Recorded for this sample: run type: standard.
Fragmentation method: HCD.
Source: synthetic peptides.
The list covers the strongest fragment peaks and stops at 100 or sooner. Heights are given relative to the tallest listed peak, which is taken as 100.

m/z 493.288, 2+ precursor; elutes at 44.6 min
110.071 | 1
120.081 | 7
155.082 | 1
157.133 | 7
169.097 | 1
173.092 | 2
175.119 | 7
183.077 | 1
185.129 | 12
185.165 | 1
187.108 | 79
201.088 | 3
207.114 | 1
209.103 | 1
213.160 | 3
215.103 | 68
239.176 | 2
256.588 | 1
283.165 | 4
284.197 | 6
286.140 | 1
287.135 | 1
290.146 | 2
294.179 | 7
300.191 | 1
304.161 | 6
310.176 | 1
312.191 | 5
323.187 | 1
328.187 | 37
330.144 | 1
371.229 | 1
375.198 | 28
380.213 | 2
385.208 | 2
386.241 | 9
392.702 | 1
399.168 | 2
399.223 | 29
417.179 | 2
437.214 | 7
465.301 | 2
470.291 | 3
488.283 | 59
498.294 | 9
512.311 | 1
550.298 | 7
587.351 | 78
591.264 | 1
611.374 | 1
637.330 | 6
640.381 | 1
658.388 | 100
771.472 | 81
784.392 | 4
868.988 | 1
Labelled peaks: 175.119 y1 +R, 304.161 y2 +E, 375.198 y3 +A, 488.283 y4 +L, 587.351 y5 +V, 294.179 y5(2+), 658.388 y6 +A, 771.472 y7 +L, 386.241 y7(2+), 215.103 b2 +DV, 328.187 b3 +L, 399.223 b4 +A, 498.294 b5 +V, 611.374 b6 +L, 287.135 y2-NH3, 640.381 y6-H2O, 310.176 b3-H2O, 187.108 a2, 300.191 a3, 371.229 a4, 157.133 LA-CO internal, 173.092 AE-CO internal, 183.077 AE-H2O internal, 185.129 LA internal, 185.165 VL-CO internal, 201.088 AE internal, 213.160 VL internal, 284.197 VLA internal
Interpretation: DVLAVLAER (confidence 99%)
Modified residues: none
Monoisotopic mass: 984.5604 Da
Observed mass: 984.561 Da
Stretches of unproven order: D1-V2